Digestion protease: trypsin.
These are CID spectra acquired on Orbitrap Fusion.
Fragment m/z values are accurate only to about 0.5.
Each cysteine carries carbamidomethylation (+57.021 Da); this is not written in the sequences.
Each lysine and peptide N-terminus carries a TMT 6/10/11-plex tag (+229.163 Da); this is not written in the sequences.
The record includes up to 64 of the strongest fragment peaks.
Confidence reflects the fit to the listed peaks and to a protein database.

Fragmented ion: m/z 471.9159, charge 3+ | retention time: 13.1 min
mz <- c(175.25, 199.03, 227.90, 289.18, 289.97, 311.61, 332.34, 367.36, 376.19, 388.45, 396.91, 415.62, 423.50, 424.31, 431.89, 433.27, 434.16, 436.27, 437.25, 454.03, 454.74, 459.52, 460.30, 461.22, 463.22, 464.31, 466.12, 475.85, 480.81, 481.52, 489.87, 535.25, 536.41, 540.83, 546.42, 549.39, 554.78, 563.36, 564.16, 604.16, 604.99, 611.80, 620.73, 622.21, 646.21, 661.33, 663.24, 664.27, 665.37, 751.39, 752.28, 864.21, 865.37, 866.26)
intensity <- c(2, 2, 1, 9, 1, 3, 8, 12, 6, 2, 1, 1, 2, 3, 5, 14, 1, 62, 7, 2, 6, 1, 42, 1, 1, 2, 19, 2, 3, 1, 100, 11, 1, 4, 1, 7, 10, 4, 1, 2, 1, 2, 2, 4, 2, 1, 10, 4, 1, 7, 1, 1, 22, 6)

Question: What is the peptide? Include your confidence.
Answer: {"YAASENIFNR": "99%"}

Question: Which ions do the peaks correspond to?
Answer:
  289.18 y2
  332.34 y5²⁺
  367.36 b5-H2O²⁺
  376.19 b5²⁺
  424.31 b6-H2O²⁺
  433.27 b6²⁺
  436.27 y3 or a2
  464.31 b2
  466.12 prec-H2O³⁺
  475.85 y8²⁺
  480.81 b7-H2O²⁺
  489.87 b7²⁺
  535.25 b3
  536.41 b3 iso1
  549.39 y4
  554.78 b8-H2O²⁺ or b8-NH3²⁺
  563.36 b8²⁺
  622.21 b4
  663.24 y5
  664.27 y5 iso1
  751.39 b5
  752.28 b5 iso1
  865.37 b6
  866.26 b6 iso1

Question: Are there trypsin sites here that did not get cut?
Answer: Missed sites: 0.